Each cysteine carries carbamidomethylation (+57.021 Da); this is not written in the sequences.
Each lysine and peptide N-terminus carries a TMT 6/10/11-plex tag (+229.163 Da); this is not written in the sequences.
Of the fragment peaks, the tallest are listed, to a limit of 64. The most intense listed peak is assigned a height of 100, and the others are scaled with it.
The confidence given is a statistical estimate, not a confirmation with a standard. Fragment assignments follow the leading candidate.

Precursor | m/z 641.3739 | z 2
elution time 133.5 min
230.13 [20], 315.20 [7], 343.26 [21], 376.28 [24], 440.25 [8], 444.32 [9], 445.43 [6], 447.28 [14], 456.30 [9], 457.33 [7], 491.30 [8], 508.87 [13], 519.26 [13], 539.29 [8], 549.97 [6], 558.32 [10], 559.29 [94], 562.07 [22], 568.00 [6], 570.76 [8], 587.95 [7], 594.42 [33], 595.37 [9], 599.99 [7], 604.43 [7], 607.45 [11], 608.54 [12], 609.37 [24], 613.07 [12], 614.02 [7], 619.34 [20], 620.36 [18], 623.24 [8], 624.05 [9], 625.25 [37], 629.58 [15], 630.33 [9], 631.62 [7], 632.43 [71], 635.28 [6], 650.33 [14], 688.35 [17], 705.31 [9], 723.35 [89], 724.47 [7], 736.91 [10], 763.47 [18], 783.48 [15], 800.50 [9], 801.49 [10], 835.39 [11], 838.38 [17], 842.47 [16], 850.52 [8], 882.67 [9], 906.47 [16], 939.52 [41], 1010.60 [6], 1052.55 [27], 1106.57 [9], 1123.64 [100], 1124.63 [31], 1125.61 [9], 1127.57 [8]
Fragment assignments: 376.28: y1 | 447.28: y2 | 594.42: y3 | 723.35: y4 | 838.38: y5 | 939.52: y6 | 343.26: b1 | 444.32: b2 | 559.29: b3 | 688.35: b4 | 835.39: b5 | 906.47: b6 | 315.20: a1 | 632.43: prec-H2O^2 | 595.37: y3 isotope | 724.47: y4 isotope
Top candidate: LTDEFAK (99%)
PTMs: only the fixed ones; Precursor error: -3.9 ppm; Intensity explained: 42%; Backbone bonds with an ion: 6 of 6; Species: Rattus norvegicus; Order taken from the database: none

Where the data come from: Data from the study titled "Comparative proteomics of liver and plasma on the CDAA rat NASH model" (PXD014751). The sample was taken from Rattus norvegicus. Conditions of this sample: strain: Han Wistar (RjHan:WI); time: 12 weeks on diet; diet: CDAA and CSAA animals mixed in one TMT plex. The digest was prepared with trypsin. Measured on Orbitrap Fusion Lumos (CID). Fragments were measured at unit resolution, so match them within 0.5 m/z.